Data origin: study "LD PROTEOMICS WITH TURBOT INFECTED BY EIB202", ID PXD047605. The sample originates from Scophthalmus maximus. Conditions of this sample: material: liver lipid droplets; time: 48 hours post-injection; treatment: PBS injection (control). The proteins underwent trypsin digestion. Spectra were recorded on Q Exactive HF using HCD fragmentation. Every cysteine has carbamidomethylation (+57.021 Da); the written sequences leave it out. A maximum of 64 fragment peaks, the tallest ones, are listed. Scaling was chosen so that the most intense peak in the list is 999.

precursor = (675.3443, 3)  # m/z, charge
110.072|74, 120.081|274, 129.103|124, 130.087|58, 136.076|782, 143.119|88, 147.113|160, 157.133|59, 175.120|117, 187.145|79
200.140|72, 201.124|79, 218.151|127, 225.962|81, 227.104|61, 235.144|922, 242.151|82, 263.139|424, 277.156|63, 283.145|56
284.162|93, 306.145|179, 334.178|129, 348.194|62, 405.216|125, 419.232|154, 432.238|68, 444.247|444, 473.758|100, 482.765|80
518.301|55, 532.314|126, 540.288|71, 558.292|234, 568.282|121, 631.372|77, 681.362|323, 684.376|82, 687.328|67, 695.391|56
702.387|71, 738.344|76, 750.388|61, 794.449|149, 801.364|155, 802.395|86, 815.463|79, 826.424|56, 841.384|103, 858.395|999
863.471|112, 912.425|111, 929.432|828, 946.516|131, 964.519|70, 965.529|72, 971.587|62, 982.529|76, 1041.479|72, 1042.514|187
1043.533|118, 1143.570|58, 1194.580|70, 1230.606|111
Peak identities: 147.11 is y1; 218.15 is y2; 444.25 is y4; 558.29 is y5; 687.33 is y6; 801.36 is y7; 858.40 is y8; 929.43 is y9; 1042.51 is y10; 1143.57 is y11; 1230.61 is y12; 263.14 is b2; 334.18 is b3; 405.22 is b4; 568.28 is b5; 681.36 is b6; 794.45 is b7; 982.53 is b9; 129.10 is y1-H2O; 130.09 is y1-NH3; 200.14 is y2-H2O; 201.12 is y2-NH3; 540.29 is y5-H2O; 841.38 is y8-NH3; 863.47 is b8-H2O; 964.52 is b9-H2O; 235.14 is a2; 227.10 is internal PE; 242.15 is internal VAA; 277.16 is internal YL; 306.15 is internal AAY; 348.19 is internal AYL; 419.23 is internal AAYL; 136.08 is imm. Y; 965.53 is b9-H2O iso1
Matches:
1. YVAAYLLSTLAGNENPEAK, probability 90%
Modifications: none | Elemental formula: C91H142N22O30 | Calculated monoisotopic mass: 2023.0262 Da | Precursor error: -7.5 ppm | Bonds covered: 16 of 18 | Neutral mass: 2023.011 Da